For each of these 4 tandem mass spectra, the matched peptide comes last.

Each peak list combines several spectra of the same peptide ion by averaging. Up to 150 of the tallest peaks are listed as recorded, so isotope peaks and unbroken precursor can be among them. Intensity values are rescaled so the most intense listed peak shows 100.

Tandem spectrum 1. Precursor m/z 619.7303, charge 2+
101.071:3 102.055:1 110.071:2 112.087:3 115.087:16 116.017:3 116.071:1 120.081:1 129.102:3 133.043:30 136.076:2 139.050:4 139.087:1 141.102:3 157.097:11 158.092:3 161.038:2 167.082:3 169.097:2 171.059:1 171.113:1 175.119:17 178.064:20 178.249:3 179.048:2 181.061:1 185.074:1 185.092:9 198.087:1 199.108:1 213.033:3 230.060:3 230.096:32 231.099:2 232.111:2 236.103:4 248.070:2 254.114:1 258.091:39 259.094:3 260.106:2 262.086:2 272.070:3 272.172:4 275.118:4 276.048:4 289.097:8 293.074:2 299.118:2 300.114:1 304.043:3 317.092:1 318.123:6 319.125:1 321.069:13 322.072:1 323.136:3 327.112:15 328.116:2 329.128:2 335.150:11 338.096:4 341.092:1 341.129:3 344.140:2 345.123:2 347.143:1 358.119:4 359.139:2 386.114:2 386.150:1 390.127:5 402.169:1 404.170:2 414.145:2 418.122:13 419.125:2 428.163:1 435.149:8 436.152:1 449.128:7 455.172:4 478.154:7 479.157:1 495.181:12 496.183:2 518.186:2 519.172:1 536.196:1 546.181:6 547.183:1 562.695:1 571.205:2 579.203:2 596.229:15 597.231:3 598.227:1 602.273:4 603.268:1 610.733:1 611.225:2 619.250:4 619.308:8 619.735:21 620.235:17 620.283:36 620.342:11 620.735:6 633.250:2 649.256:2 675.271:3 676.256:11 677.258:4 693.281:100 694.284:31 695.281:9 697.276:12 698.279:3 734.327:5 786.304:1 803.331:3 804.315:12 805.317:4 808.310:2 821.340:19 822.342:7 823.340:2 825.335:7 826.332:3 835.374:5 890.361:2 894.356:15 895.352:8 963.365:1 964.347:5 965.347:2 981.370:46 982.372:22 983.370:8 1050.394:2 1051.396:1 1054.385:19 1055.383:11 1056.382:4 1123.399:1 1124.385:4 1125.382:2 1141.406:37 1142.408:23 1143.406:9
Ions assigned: 175.12 = y1 +R, 335.15 = y2 +C(cam), 495.18 = y3 +C(cam), 596.23 = y4 +T, 693.28 = y5 +P, 347.14 = y5++, 821.34 = y6 +Q, 981.37 = y7 +C(cam), 1141.41 = y8 +C(cam), 571.21 = y8++, 258.09 = b2 +PC(cam), 418.12 = b3 +C(cam), 546.18 = b4 +Q, 158.09 = y1-NH3, 318.12 = y2-NH3, 478.15 = y3-NH3, 579.20 = y4-NH3, 675.27 = y5-H2O, 676.26 = y5-NH3, 803.33 = y6-H2O, 804.32 = y6-NH3, 402.17 = y6-H2O++, 963.37 = y7-H2O, 964.35 = y7-NH3, 1123.40 = y8-H2O, 1124.39 = y8-NH3, 562.70 = y8-NH3++, 230.10 = a2, 390.13 = a3, 518.19 = a4, 619.74 = precursor++, 171.11 = int. PT-CO, 199.11 = int. PT, 262.09 = int. TC(cam), 289.10 = int. C(cam)Q, 293.07 = int. C(cam)C(cam)-CO, 321.07 = int. C(cam)C(cam), 341.13 = int. PTC(cam)-H2O, 359.14 = int. PTC(cam), 386.15 = int. C(cam)QP, 449.13 = int. C(cam)C(cam)Q, 519.17 = int. PTC(cam)C(cam), 101.07 = Q immonium, 112.09 = R-NH3 immonium, 133.04 = C(cam) immonium, 231.10 = a2 M+1, 259.09 = b2 M+1, 319.13 = y2-NH3 M+1, 322.07 = int. C(cam)C(cam) M+1, 419.13 = b3 M+1, 479.16 = y3-NH3 M+1, 496.18 = y3 M+1, 547.18 = b4 M+1, 597.23 = y4 M+1, 598.23 = y4 M+2, 620.24 = precursor++ M+1, 620.74 = precursor++ M+2, 677.26 = y5-NH3 M+1, 694.28 = y5 M+1, 695.28 = y5 M+2, 805.32 = y6-NH3 M+1, 822.34 = y6 M+1, 823.34 = y6 M+2, 965.35 = y7-NH3 M+1, 982.37 = y7 M+1, 983.37 = y7 M+2, 1125.38 = y8-NH3 M+1, 1142.41 = y8 M+1, 1143.41 = y8 M+2
Sequence: PC(cam)C(cam)QPTC(cam)C(cam)R [very strong]
Calculated monoisotopic mass: 1237.4461 Da
Matched intensity: 66%
Backbone bonds with an ion: 8 of 8

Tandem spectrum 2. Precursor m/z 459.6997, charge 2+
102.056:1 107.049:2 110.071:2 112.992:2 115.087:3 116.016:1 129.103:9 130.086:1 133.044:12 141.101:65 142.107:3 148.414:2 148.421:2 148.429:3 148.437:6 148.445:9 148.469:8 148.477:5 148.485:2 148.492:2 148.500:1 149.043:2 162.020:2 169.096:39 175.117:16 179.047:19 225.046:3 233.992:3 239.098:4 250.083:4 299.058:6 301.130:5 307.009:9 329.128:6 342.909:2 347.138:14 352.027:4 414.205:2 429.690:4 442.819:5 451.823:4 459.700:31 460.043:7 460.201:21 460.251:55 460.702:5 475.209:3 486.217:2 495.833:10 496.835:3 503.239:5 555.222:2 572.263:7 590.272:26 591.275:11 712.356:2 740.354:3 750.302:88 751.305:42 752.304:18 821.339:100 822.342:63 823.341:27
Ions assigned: 179.05 = y1 +C(cam), 250.08 = y2 +A, 347.14 = y3 +P, 503.24 = y4 +R, 590.27 = y5 +S, 750.30 = y6 +C(cam), 821.34 = y7 +A, 169.10 = b2 +PA, 329.13 = b3 +C(cam), 572.26 = b5 +SR, 740.35 = b7 +PA, 486.22 = y4-NH3, 141.10 = a2, 301.13 = a3, 712.36 = a7, 459.70 = precursor++, 475.21 = int. AC(cam)SR, 133.04 = C(cam) immonium, 142.11 = a2 M+1, 460.20 = precursor++ M+1, 460.70 = precursor++ M+2, 591.28 = y5 M+1, 751.31 = y6 M+1, 752.30 = y6 M+2, 822.34 = y7 M+1, 823.34 = y7 M+2
Sequence: PAC(cam)SRPAC(cam) [very strong]
Calculated monoisotopic mass: 917.3848 Da
Matched intensity: 75%
Backbone bonds with an ion: 7 of 7

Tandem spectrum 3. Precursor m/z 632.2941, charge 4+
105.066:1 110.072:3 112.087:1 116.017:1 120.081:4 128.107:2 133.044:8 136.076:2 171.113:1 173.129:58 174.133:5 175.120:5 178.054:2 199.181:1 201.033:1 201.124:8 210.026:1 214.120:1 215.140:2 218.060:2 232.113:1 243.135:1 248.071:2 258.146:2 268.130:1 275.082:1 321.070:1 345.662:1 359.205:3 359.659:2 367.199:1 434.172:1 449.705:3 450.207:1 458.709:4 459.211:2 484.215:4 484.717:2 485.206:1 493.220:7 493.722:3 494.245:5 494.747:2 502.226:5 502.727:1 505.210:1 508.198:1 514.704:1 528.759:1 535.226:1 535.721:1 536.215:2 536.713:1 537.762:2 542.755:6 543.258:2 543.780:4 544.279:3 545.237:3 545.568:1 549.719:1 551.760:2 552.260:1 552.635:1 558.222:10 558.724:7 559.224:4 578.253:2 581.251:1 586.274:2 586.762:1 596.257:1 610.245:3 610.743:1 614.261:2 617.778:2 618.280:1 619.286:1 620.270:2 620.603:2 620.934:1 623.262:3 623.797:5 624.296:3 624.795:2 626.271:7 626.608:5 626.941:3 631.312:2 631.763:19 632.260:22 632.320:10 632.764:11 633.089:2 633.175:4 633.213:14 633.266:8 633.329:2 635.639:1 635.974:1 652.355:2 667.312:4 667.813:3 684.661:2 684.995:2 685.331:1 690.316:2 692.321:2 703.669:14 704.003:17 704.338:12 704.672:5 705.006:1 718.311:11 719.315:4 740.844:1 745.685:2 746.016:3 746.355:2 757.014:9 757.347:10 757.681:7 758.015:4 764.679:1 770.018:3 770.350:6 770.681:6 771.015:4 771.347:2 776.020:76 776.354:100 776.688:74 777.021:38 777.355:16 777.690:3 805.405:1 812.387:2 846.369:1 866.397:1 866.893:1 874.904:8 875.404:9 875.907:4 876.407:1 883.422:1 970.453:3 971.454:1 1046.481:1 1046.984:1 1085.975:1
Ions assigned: 175.12 = y1 +R, 359.21 = y3 +PS, 494.25 = y9++, 543.78 = y10++ +V, 623.80 = y11++ +C(cam), 667.31 = y12++ +S, 740.84 = y13++ +F, 874.90 = y16++ +PGN, 635.64 = y17+++ +R, 684.66 = y18+++ +F, 703.67 = y19+++ +G, 757.01 = y20+++ +C(cam), 776.02 = y21+++ +G, 201.12 = b2 +SI, 258.15 = b3 +G, 1046.48 = b10, 770.35 = b14++, 652.36 = y6-NH3, 812.39 = y7-NH3, 883.42 = y8-NH3, 970.45 = y9-NH3, 866.40 = y16-NH3++, 173.13 = a2, 171.11 = int. IG, 218.06 = int. GC(cam), 248.07 = int. SC(cam), 275.08 = int. GC(cam)G, 434.17 = int. SC(cam)VS, 112.09 = R-NH3 immonium, 120.08 = F immonium, 133.04 = C(cam) immonium, 174.13 = a2 M+1, 494.75 = y9++ M+1, 544.28 = y10++ M+1, 624.30 = y11++ M+1, 624.80 = y11++ M+2, 635.97 = y17+++ M+1, 667.81 = y12++ M+1, 685.00 = y18+++ M+1, 685.33 = y18+++ M+2, 704.00 = y19+++ M+1, 704.34 = y19+++ M+2, 704.67 = y19+++ M+3, 757.35 = y20+++ M+1, 757.68 = y20+++ M+2, 758.02 = y20+++ M+3, 776.35 = y21+++ M+1, 776.69 = y21+++ M+2, 777.02 = y21+++ M+3, 866.89 = y16-NH3++ M+1, 875.40 = y16++ M+1, 875.91 = y16++ M+2, 876.41 = y16++ M+3, 971.45 = y9-NH3 M+1
Sequence: SIGC(cam)GFRPGNFSC(cam)VSAC(cam)GPRPSR [very strong]
Calculated monoisotopic mass: 2525.1475 Da
Matched intensity: 64%
Backbone bonds with an ion: 13 of 22

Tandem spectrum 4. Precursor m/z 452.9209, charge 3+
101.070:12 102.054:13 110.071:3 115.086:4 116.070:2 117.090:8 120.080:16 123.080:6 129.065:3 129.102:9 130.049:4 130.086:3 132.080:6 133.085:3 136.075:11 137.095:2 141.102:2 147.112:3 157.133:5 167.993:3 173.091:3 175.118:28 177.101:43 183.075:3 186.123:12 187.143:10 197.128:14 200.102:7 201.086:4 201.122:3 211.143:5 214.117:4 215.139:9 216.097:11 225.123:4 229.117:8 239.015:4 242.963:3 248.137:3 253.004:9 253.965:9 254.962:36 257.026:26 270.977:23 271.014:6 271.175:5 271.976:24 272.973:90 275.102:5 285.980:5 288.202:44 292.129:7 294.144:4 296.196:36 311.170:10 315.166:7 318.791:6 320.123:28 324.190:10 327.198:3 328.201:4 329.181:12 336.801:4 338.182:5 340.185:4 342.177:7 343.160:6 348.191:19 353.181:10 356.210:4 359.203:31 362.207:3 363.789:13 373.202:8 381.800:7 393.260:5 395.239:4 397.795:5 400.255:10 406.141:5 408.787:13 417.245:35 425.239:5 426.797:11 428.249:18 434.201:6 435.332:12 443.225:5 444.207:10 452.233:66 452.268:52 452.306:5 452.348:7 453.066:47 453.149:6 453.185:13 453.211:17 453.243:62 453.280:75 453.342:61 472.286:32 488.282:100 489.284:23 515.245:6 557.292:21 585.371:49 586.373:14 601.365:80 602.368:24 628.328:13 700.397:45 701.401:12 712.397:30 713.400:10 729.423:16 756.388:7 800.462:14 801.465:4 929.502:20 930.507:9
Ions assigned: 175.12 = y1 +R, 288.20 = y2 +I, 417.25 = y3 +E, 488.28 = y4 +A, 601.37 = y5 +L, 729.42 = y6 +Q, 800.46 = y7 +A, 929.50 = y8 +E, 215.14 = b2 +IT, 329.18 = b3 +N, 428.25 = b4 +V, 557.29 = b5 +E, 628.33 = b6 +A, 756.39 = b7 +Q, 271.18 = y2-NH3, 712.40 = y6-NH3, 356.21 = y6-H2O++, 197.13 = b2-H2O, 311.17 = b3-H2O, 187.14 = a2, 400.26 = a4, 315.17 = int. TNV, 343.16 = int. NVE, 444.21 = int. TNVE, 101.07 = Q immonium, 102.05 = E immonium, 489.28 = y4 M+1, 602.37 = y5 M+1, 713.40 = y6-NH3 M+1, 801.47 = y7 M+1, 930.51 = y8 M+1
Sequence: ITNVEAQLAEIR [very strong]
Calculated monoisotopic mass: 1355.7409 Da
Matched intensity: 32%
Backbone bonds with an ion: 10 of 11

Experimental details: The sample was taken from Homo sapiens. Ions fragmented via HCD.